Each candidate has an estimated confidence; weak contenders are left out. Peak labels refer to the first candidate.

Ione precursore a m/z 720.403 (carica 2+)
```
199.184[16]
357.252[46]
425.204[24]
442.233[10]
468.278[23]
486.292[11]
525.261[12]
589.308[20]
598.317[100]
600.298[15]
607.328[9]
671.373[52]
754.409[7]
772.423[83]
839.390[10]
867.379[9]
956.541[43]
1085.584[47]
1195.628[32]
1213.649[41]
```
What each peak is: [(357.252, "y3 +PLK"), (486.292, "y4 +E"), (671.373, "y6 +GQ"), (772.423, "y7 +T"), (956.541, "y8 +K(+56.03)"), (1085.584, "y9 +E"), (1213.649, "y10 +Q"), (607.328, "y10^2"), (468.278, "y4-H2O"), (754.409, "y7-H2O"), (1195.628, "y10-H2O"), (598.317, "y10-H2O^2"), (199.184, "a2"), (442.233, "int(QEK(+56.03))")]
Possible identities:
1) IIQEK(+56.03)TGQEPLK 90%
Mods: propionylation on K5; Molecular formula: C64H110N16O21; Matched intensity: 85%; Cleavages seen: 7 of 11; Residues the ladder does not order: G7-Q8, P10-K12

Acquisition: The eleven runs carry a common code (Tth41MS) followed by a letter (B, C or D), which may denote samples or conditions. The digest was prepared with trypsin.